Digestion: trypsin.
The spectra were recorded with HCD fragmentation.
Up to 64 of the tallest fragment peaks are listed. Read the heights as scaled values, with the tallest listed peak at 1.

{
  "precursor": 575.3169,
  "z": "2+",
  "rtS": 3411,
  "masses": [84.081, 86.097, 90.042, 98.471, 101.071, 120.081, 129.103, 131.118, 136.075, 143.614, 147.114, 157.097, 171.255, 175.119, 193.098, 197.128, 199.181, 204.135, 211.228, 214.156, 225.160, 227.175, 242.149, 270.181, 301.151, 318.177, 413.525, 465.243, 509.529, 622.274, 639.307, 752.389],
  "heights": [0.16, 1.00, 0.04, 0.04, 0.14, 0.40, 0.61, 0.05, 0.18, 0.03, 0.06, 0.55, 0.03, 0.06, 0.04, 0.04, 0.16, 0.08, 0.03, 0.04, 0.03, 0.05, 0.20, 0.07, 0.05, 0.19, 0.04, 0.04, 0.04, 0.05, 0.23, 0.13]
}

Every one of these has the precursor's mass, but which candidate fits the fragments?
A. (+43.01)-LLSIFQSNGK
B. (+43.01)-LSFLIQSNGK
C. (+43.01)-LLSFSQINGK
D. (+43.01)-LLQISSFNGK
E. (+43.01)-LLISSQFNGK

D, i.e. (+43.01)-LLQISSFNGK. Looking at matched b and y ions, we get 5 for A, 4 for B, 5 for C, 8 for D and 6 for E.

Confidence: 0.99
Annotated peaks: 147.114 is y1 +K; 204.135 is y2 +G; 318.177 is y3 +N; 465.243 is y4 +F; 639.307 is y6 +SS; 752.389 is y7 +I; 157.097 is b1 +(+43.01)-L; 270.181 is b2 +L; 301.151 is y3-NH3; 622.274 is y6-NH3; 129.103 is a1; 214.156 is internal LQ-CO; 242.149 is internal LQ; 84.081 is K-NH3 immonium; 86.097 is L/I immonium; 101.071 is Q immonium; 120.081 is F immonium